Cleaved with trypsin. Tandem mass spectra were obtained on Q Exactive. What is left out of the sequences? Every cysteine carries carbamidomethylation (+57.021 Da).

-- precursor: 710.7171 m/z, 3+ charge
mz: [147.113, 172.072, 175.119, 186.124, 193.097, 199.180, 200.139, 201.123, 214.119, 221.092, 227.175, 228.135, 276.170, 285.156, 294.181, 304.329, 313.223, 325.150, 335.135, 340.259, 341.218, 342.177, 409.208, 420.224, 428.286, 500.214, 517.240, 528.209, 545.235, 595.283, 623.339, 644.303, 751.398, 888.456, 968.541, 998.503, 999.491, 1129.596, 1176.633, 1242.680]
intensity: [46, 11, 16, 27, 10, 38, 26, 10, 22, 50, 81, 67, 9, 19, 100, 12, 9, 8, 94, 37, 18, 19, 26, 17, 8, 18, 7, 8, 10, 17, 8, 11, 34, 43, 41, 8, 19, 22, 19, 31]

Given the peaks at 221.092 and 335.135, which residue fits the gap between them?
Gap of 114.043 observed, consistent with residue mass 114.043 for asparagine (N).

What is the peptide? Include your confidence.
YGNLNVAGVLIQHGATIDFK - 0.99

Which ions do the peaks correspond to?
m/z 147.113: y1
m/z 294.181: y2
m/z 409.208: y3
m/z 623.339: y5
m/z 751.398: y7
m/z 1129.596: y10
m/z 221.092: b2
m/z 335.135: b3
m/z 888.456: b9
m/z 1242.680: b12
m/z 276.170: y2-H2O
m/z 998.503: y9-H2O
m/z 999.491: y9-NH3
m/z 545.235: b5-NH3
m/z 644.303: b6-NH3
m/z 193.097: a2
m/z 172.072: int GN
m/z 186.124: int NV-CO
m/z 199.180: int LI-CO
m/z 200.139: int NL-CO
m/z 214.119: int NV
m/z 227.175: int LI
m/z 228.135: int NL
m/z 285.156: int GNL
m/z 341.218: int AGVL
m/z 342.177: int NLN

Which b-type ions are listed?
b2, b3, b9 and b12.